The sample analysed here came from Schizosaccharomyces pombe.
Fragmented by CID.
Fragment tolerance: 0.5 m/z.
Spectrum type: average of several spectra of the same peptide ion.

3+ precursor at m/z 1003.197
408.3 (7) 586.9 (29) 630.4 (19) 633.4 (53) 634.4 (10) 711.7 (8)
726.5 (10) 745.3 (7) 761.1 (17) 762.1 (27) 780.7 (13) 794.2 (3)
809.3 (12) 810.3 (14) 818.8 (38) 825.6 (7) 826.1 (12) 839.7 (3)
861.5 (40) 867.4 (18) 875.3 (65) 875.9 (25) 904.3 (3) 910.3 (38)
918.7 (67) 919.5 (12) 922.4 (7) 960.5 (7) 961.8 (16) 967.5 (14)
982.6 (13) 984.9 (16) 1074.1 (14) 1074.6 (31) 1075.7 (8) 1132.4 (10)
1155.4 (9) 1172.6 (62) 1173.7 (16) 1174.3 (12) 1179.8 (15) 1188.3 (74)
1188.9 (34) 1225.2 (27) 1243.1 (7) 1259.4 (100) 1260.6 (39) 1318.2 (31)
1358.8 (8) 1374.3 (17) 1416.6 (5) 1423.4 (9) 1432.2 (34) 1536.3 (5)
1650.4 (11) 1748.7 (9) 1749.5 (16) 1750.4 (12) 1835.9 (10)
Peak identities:
y11	1259.4
b22++	1188.3
b17++	918.7
b16++	875.3
y10	1172.6
y5	633.4
y7	861.5
y11 13C	1260.6
y10++	586.9
y11++ or y17-H2O+++	630.4
y25++	1374.3
y10 13C	1173.7
b20++	1074.1
b18++	967.5
b9-H2O	982.6
b17	1835.9
y5 13C	634.4
y12	1358.8
y3	408.3
b15++	825.6
y8	960.5
First choice: FLIADPEITTHLANLVSPDVDLPQNFK
Estimated confidence: 0.90
Modified residues: none; Molecular formula: C138H215N33O42; Calculated mass: 3006.5702 Da; Organism: Schizosaccharomyces pombe; Order not fixed by the main ion series: F1-L2, I3-L15, D21-L22, P23-Q24, N25-K27